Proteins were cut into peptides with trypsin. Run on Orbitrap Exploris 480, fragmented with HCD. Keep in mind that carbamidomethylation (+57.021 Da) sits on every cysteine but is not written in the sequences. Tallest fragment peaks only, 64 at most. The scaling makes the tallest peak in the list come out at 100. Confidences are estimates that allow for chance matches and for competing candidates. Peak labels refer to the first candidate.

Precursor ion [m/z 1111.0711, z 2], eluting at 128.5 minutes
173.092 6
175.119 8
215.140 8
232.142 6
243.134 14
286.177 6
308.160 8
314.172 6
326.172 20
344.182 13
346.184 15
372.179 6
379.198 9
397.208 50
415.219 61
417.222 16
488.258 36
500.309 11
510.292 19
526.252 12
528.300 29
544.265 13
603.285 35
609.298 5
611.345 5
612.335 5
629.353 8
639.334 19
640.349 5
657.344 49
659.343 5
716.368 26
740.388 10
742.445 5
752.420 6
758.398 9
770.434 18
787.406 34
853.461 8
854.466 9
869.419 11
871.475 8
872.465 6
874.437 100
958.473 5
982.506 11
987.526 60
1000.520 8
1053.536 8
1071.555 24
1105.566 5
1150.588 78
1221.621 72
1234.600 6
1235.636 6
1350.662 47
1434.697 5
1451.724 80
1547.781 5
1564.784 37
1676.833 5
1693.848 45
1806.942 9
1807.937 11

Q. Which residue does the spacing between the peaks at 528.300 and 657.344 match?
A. With a residue mass of 129.043, glutamate (E) matches the gap of 129.044.

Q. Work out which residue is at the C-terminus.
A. Arginine, i.e. R.

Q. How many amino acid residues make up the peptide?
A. Number of residues: 21.

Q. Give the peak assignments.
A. 175.119 is y1, 232.142 is y2, 346.184 is y3, 417.222 is y4, 488.258 is y5, 603.285 is y6, 716.368 is y7, 787.406 is y8, 874.437 is y9, 987.526 is y10, 1150.588 is y11, 1221.621 is y12, 1350.662 is y13, 1451.724 is y14, 1564.784 is y15, 1693.848 is y16, 1806.942 is y17, 243.134 is b2, 344.182 is b3, 415.219 is b4, 528.300 is b5, 657.344 is b6, 770.434 is b7, 871.475 is b8, 1000.520 is b9, 1071.555 is b10, 1434.697 is y14-17, 1547.781 is y15-17, 1676.833 is y16-17, 326.172 is b3-18, 397.208 is b4-18, 510.292 is b5-18, 639.334 is b6-18, 752.420 is b7-18, 853.461 is b8-18, 982.506 is b9-18, 1053.536 is b10-18, 215.140 is a2, 500.309 is a5, 629.353 is a6, 173.092 is int. TA, 286.177 is int. ITA, 314.172 is int. AIE, 1807.937 is y17 iso1

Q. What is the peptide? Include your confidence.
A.
  EITAIELTEAYISAIDAANGR (very high)

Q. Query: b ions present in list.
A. b2, b3, b4, b5, b6, b7, b8, b9 and b10.

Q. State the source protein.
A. Glutamyl-tRNA(Gln) amidotransferase subunit A (gatA, Q1MHJ5, Rhizobium johnstonii), residues 20 to 40 (other genes whose proteins hold it: 1).

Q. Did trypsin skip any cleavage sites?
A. Zero missed sites.